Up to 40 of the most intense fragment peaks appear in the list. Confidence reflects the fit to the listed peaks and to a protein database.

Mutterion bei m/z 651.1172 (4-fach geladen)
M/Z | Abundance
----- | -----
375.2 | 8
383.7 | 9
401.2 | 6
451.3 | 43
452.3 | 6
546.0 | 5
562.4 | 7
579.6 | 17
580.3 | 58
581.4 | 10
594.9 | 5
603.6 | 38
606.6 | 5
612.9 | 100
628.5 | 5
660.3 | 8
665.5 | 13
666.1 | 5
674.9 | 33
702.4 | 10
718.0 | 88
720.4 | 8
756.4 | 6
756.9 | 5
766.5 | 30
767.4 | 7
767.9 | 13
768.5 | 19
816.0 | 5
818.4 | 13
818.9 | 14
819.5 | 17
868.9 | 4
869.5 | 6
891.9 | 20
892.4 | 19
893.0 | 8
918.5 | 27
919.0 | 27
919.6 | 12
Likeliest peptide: [TMTpro]-VSAGTVFTGLHHGPAVWEK[TMTpro]
Estimated confidence: high
Monoisotopic mass: 2600.4360 Da | Share of listed intensity explained: 64% | Cleavages seen: 9 of 18 | Measured neutral mass: 2600.440 Da
Ions assigned: 612.9 [b16+++]; 718.0 [b18+++]; 580.3 [y2+]; 451.3 [y1+]; 766.5 [y3+]; 919.0 [b16++]; 891.9 [y13++]; 819.5 [b6+]; 818.9 [y12++]; 767.9 [y11++]; 581.4 [y2+ M+1]; 702.4 [b5-H2O+]; 383.7 [y3++]; 720.4 [b5+]; 767.4 [y3+ M+1]; 452.3 [y1+ M+1]; 756.4 [b12++]; 868.9 [b15++]

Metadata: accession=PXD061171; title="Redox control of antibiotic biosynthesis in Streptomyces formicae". The specimen is from Streptomyces formicae. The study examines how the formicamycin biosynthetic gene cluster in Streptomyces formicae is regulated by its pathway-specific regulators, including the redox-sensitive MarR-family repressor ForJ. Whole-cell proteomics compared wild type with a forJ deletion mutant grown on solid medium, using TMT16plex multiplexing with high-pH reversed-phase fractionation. Sample conditions: material: whole-cell biomass; medium: SFM agar; time: 5 days growth. Digestion protease: trypsin. Instrument: Orbitrap Eclipse (fragmentation by CID). Fragments were measured at unit resolution, so match them within 0.5 m/z.